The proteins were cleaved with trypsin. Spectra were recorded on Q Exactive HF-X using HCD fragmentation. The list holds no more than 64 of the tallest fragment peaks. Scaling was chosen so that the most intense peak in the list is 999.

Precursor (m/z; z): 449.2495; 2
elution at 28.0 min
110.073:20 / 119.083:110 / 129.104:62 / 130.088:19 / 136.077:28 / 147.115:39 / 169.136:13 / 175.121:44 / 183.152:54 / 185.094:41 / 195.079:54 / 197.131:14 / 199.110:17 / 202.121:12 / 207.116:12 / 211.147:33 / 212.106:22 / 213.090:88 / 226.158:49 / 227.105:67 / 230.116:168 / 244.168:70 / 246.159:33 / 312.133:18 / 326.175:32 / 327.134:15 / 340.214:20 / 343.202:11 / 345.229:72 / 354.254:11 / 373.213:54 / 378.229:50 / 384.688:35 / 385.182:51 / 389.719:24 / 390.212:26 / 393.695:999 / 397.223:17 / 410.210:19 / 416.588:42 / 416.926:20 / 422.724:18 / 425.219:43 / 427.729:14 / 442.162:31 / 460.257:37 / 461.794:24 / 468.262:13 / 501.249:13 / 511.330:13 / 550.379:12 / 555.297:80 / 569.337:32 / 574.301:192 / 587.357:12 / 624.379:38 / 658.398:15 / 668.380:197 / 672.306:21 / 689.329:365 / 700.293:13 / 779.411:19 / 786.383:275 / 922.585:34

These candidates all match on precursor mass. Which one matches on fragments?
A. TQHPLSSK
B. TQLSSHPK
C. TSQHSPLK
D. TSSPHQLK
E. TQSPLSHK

The answer is B.

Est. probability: 99%
Annotated peaks:
110.073 → imm. H
129.104 → y1-H2O+
130.088 → y1-NH3+
147.115 → y1+
202.121 → a2+
212.106 → b2-H2O+
213.090 → b2-NH3+
226.158 → y2-H2O+
230.116 → b2+
244.168 → y2+
312.133 → int SSH
326.175 → b3-NH3+
343.202 → b3+
389.719 → y7-H2O++
390.212 → y7-NH3++
425.219 → int LSSH
468.262 → y4+
555.297 → y5+
668.380 → y6+
779.411 → y7-NH3+